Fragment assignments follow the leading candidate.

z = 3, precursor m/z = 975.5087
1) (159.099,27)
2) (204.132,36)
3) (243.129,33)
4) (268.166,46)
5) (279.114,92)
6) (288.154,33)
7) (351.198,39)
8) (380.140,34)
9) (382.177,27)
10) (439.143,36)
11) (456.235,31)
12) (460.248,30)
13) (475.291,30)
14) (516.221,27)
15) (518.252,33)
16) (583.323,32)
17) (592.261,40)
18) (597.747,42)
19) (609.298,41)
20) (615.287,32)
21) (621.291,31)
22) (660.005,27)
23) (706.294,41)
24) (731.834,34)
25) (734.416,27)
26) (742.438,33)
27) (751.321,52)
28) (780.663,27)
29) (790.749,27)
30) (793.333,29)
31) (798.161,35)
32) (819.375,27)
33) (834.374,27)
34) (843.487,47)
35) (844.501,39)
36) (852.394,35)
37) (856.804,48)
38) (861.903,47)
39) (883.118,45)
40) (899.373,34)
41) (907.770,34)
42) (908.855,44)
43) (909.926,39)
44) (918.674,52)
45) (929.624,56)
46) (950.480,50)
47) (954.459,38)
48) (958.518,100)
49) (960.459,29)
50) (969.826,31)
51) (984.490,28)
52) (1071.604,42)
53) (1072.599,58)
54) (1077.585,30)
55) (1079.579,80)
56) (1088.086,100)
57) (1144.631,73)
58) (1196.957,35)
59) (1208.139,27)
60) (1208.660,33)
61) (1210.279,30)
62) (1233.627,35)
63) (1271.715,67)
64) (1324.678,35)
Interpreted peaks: y5 = 475.291 | y8 +PGI = 742.438 | y9 +T = 843.487 | y10 +D = 958.518 | y11 +I = 1071.604 | y13 +SI = 1271.715 | y23 2+ = 1208.139 | b2 +FM = 279.114 | b3 +C(+57.02) = 439.143 | b6 +AQL = 751.321 | precursor-NH3 3+ = 969.826 | int. SIS = 288.154
Possible sequences:
  FMC(+57.02)AQLPNQVLESISIIDTPGILSGAK plus a sodium ion in place of a proton (+21.982 Da), site not determined | 0.40

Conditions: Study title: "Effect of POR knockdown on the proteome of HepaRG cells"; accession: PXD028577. The sample analysed here came from Homo sapiens. Recorded for this sample: strain: HepaRG; material: differentiated HepaRG cells. The digesting enzyme was trypsin. Data acquired on 6550 iFunnel Q-TOF LC/MS.